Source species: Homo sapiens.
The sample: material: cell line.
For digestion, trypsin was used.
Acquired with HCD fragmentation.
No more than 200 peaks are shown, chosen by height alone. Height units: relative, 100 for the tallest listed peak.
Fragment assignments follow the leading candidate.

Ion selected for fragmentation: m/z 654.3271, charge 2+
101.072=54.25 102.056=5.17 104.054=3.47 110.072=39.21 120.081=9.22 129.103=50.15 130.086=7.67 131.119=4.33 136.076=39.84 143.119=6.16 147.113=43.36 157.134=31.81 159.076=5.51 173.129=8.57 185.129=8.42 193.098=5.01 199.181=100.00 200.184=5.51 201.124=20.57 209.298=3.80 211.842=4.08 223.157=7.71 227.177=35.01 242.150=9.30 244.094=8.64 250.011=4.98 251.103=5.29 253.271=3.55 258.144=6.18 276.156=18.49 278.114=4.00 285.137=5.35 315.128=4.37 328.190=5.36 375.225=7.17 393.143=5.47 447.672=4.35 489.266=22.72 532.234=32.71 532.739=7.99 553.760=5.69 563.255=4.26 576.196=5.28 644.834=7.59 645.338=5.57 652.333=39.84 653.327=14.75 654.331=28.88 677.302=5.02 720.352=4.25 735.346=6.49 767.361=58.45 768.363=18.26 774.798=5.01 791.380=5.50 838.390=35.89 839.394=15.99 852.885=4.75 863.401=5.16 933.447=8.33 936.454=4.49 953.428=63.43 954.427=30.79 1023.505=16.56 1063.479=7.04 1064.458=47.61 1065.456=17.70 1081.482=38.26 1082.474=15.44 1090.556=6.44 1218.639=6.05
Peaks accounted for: y1 (147.113) | y2 (276.156) | y3 (375.225) | y4 (489.266) | y5 (652.333) | y6 (767.361) | y7 (838.390) | y8 (953.428) | y9 (1081.482) | b2 (227.177) | y1-H2O (129.103) | y1-NH3 (130.086) | y2-H2O (258.144) | y9-H2O (1063.479) | y9-NH3 (1064.458) | y9-H2O++ (532.234) | a2 (199.181) | prec++ (654.331) | internal LQ (242.150) | internal QD (244.094) | internal YN (278.114) | internal N(deam)YN (393.143) | Q immonium (101.072) | E immonium (102.056) | Y immonium (136.076) | a2 M+1 (200.184) | y9-H2O++ M+1 (532.739) | y6 M+1 (768.363) | y7 M+1 (839.394) | y8 M+1 (954.427) | y9-NH3 M+1 (1065.456)
Top hit: LLQDAN(deam)YNVEK 99%
Elemental formula: C57H90N14O21
Monoisotopic mass: 1306.6405 Da
Precursor mass error: -0.6 ppm
Share of listed intensity explained: 73%
Bonds covered: 9 of 10
Protein: ATP-dependent clpX-like chaperone, mitochondrial (CLPX, O76031)
Position in protein: 339-349
Measured neutral mass: 1306.640 Da